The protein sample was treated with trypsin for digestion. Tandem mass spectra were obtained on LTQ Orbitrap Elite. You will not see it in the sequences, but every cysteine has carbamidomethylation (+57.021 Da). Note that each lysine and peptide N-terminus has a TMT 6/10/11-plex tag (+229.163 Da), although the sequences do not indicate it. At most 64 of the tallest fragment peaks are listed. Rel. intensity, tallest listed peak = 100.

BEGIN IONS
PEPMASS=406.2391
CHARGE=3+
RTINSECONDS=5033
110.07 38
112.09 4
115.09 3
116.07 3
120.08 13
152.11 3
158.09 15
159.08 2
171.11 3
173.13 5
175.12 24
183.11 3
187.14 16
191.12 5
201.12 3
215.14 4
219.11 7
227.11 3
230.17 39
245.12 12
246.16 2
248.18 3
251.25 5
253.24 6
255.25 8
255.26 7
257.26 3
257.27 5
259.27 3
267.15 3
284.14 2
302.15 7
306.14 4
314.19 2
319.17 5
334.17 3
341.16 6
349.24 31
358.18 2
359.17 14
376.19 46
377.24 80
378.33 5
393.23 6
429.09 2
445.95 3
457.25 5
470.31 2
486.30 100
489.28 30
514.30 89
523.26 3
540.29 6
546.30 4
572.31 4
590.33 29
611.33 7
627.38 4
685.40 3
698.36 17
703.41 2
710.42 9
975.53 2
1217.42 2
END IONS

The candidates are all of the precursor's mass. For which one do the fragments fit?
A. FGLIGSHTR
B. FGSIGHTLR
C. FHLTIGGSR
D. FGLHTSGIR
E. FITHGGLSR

FHLTIGGSR, option C. Ion types: b and y; matched: 2 for A, 2 for B, 10 for C, 3 for D and 4 for E.

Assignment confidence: 99%
Peak labels:
175.12	y1
319.17	y3
376.19	y4
489.28	y5
590.33	y6
703.41	y7
377.24	b1
514.30	b2
627.38	b3
314.19	b3++
158.09	y1-NH3
245.12	y2-NH3
302.15	y3-NH3
358.18	y4-H2O
359.17	y4-NH3
572.31	y6-H2O
685.40	y7-H2O
710.42	b4-H2O
349.24	a1
486.30	a2
171.11	internal IG
187.14	internal LT-CO
215.14	internal LT
110.07	Imm-H
112.09	Imm-R-NH3
120.08	Imm-F
230.17	cleaved tag